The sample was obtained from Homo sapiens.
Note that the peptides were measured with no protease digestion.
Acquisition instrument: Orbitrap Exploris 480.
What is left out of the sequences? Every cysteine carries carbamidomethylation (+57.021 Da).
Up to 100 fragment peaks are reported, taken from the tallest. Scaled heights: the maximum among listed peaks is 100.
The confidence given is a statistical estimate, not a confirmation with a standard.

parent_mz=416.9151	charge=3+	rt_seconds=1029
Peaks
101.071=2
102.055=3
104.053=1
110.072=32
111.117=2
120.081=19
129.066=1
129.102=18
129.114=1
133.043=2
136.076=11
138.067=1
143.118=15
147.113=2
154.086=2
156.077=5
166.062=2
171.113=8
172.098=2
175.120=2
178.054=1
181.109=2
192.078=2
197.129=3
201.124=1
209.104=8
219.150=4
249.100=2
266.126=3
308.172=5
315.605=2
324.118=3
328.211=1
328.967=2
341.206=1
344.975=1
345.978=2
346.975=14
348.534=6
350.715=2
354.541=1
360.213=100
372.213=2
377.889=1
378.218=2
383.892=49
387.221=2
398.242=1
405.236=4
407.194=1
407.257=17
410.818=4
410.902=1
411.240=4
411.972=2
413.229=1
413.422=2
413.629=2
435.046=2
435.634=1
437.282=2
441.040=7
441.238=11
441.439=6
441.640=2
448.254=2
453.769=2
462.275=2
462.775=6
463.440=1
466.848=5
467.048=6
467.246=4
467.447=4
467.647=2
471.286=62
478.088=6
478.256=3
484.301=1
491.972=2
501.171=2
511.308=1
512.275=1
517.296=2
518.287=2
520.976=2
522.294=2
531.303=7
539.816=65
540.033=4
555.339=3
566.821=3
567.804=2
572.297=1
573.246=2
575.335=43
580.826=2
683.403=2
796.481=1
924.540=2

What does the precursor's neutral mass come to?
1247.723 Da, from (m/z − 1.00728) × 3.

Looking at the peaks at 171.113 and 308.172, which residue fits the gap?
Spacing 137.059 -> histidine (H), residue mass 137.059.

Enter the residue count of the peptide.
The peptide has 11 residues.

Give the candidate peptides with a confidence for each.
VAHQLQALRRG
Confidence in the match: almost certain

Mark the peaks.
360.21 [y9³⁺]; 539.82 [y9²⁺]; 471.29 [y8²⁺]; 383.89 [y10³⁺]; 575.34 [y10²⁺]; 110.07 [imm(H)]; 407.26 [y7²⁺]; 143.12 [a2]; 209.10 [AH internal]; 171.11 [b2]; 531.30 [b5-H2O]; 462.78 [y8-NH3²⁺]; 308.17 [b3]; 411.24 [parent-NH3³⁺]; 555.34 [y5-NH3]; 266.13 [HQ internal]; 566.82 [y10-NH3²⁺]; 101.07 [imm(Q)]; 181.11 [AH-CO internal]; 683.40 [y6-NH3]; 350.72 [y6²⁺]; 924.54 [y8-NH3]; 484.30 [y4-NH3]; 796.48 [y7-NH3]; 129.11 [imm(R)]